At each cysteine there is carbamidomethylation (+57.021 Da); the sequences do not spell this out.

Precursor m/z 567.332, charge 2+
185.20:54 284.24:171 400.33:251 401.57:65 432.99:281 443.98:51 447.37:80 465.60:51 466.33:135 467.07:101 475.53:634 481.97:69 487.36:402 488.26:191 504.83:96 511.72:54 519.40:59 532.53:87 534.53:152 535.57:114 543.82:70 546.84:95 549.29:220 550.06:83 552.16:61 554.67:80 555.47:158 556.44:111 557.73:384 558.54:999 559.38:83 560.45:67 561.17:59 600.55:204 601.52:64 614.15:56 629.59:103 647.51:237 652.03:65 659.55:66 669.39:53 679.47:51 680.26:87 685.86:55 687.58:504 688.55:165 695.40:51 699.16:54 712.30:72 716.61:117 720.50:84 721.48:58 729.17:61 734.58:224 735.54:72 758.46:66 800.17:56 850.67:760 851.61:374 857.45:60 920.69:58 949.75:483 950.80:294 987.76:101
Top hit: AIVYSLSPGVK
How sure: 0.99
Modifications: none; Molecular formula: C53H88N12O15; Monoisotopic mass: 1132.6492 Da; Bond coverage: 7 of 10; Protein: Alpha-galactosidase (SELMODRAFT_444098, D8S6F5); Order taken from the database: A1-I2, P8-V10
Identified fragments: {"b2": 185.20, "b3": 284.24, "y4": 400.33, "b4": 447.37, "y9^2": 475.53, "y5": 487.36, "b5": 534.53, "p-18^2": 558.54, "y6": 600.55, "y6 M+1": 601.52, "b6-18": 629.59, "b6": 647.51, "y7": 687.58, "y7 M+1": 688.55, "b7-18": 716.61, "b7": 734.58, "b7 M+1": 735.54, "y8": 850.67, "y8 M+1": 851.61, "y9": 949.75, "y9 M+1": 950.80, "b10": 987.76}

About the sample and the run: Species of origin: Selaginella moellendorffii. Experimental condition: run type: fraction series; material: green tissue; extract: native protein extract, size exclusion chromatography; fraction: SEC fraction 30. enzyme=trypsin. Source instrument: Orbitrap Fusion Lumos. Low-resolution MS/MS; allow 0.5 m/z on fragment masses.